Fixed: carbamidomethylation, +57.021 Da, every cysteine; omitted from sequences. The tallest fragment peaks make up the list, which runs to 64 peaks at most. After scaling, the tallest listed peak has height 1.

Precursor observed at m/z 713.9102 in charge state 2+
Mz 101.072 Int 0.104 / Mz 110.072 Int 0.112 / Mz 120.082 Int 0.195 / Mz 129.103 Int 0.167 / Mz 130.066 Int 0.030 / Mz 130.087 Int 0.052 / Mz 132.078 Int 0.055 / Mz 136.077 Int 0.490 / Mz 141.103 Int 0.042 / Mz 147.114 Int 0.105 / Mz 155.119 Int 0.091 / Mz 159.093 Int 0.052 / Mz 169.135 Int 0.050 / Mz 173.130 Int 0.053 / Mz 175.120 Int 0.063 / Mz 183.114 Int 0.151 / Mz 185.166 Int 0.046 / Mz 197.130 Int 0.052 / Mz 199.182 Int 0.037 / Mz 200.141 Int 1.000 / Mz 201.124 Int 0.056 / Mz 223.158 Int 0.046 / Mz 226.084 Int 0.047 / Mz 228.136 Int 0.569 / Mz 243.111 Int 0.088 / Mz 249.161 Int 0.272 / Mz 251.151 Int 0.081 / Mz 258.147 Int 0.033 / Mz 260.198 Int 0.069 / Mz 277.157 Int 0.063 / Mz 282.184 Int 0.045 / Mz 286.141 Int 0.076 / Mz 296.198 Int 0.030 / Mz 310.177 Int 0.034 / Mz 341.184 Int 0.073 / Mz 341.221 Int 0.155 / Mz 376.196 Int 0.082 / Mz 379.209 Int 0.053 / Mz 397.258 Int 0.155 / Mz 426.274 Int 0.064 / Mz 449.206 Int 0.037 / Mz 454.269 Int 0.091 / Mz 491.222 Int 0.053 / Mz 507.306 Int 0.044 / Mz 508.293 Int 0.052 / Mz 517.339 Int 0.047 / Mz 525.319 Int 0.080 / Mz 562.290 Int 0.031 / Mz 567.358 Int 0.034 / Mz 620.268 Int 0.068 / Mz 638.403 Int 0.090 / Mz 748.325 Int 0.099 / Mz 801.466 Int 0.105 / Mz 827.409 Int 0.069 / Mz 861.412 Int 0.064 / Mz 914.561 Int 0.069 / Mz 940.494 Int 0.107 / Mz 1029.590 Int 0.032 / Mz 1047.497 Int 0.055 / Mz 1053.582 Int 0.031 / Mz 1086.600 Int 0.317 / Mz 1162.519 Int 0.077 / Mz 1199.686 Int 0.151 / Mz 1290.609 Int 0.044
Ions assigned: 101.072: immonium Q, 110.072: immonium H, 129.103: y1-18, 130.087: y1-17, 136.077: immonium Y, 147.114: y1, 200.141: a2, 223.158: int(HI-28), 228.136: b2, 249.161: int(LY-28), 251.151: int(HI), 260.198: y2, 277.157: int(LY), 286.141: int(IGD), 341.221: b3, 379.209: int(IQH), 397.258: y3, 449.206: int(GDLY), 507.306: y4-18, 508.293: y4-17, 525.319: y4, 638.403: y5, 801.466: y6, 914.561: y7, 1086.600: y9, 1199.686: y10
Rank 1: NLIGDLYIQHIK [99%]
PTMs: none | Molecular formula: C66H107N17O18 | Precursor mass error: +5.5 ppm | Share of listed intensity explained: 66% | Backbone bonds with an ion: 9 of 11 | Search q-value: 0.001 | Source protein: F1F0 ATP synthase subunit h (ATP14, A0A1D8PHL7) | Protein's organism: Candida albicans | Order not shown by the fragments: N1-L2, G4-D5

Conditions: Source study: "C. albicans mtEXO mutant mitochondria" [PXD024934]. Taxonomy: Candida albicans. Experimental condition: material: isolated mitochondria; extract: FASP trypsin digest. Proteolysis: trypsin. Instrument: LTQ Orbitrap Elite, HCD.